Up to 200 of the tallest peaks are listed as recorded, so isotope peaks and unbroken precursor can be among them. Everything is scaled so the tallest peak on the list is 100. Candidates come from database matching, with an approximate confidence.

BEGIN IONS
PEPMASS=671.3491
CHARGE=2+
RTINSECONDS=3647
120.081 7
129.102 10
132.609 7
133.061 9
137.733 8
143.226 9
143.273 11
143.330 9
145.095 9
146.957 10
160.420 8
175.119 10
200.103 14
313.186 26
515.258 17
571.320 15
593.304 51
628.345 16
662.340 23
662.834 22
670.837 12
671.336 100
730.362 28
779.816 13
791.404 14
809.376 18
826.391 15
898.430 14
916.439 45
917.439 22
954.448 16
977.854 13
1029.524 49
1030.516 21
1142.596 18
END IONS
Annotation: 175.119 = y1 +R, 593.304 = y5, 730.362 = y6 +H, 515.258 = y9(2+) +LGE, 1142.596 = y10 +I, 200.103 = b2 +QA, 313.186 = b3 +I, 662.340 = parent-H2O(2+), 662.834 = parent-NH3(2+), 120.081 = Imm-F
Peptide matches:
1. QAILGEHPSSFR: firm, 99%
Modified residues: none | Elemental formula: C59H92N18O18 | Monoisotopic mass: 1340.6837 Da | Mass error: -0.0 ppm | Bonds covered: 5 of 11 | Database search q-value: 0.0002 | From protein: Heterogeneous nuclear ribonucleoprotein L-like (HNRNPLL, Q8WVV9) | Location: 276-287 | Taxon: Homo sapiens

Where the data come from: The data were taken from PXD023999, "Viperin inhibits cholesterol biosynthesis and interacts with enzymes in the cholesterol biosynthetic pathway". The sample was obtained from Homo sapiens. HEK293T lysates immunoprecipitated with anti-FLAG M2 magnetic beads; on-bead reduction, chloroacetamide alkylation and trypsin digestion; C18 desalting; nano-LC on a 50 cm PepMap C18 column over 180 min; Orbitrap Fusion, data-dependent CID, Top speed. The sample: strain: HEK293T; material: cells; genotype: 3x-FLAG empty vector; treatment: anti-FLAG pull-down; extract: anti-FLAG immunoprecipitation. Proteins were cut into peptides with trypsin. Data were collected with HCD fragmentation on Orbitrap Fusion.